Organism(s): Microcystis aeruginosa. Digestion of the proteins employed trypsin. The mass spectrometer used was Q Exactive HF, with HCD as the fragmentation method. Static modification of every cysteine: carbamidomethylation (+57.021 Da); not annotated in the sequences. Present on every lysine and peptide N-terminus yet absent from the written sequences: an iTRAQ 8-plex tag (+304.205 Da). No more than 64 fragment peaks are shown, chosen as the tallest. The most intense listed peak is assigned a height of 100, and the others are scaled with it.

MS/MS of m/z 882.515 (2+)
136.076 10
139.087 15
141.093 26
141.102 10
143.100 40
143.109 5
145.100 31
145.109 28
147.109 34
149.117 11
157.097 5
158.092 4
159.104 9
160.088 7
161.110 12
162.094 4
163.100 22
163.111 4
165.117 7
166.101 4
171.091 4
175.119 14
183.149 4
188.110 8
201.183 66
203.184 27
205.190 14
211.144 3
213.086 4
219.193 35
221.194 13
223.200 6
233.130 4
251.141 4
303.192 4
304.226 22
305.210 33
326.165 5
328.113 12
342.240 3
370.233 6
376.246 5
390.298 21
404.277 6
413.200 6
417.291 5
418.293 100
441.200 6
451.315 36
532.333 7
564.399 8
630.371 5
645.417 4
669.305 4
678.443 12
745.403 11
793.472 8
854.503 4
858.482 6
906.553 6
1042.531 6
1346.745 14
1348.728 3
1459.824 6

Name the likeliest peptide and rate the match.
LPDDIIDNLK
Estimated probability: 0.99
Competing matches: n/a

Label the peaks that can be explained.
305.210 cleaved tag; 328.113 int(PDD); 390.298 a1; 418.293 b1; 451.315 y1; 564.399 y2; 630.371 b3; 669.305 int(PDDIID); 678.443 y3; 745.403 b4; 793.472 y4; 858.482 b5; 906.553 y5; 1346.745 y9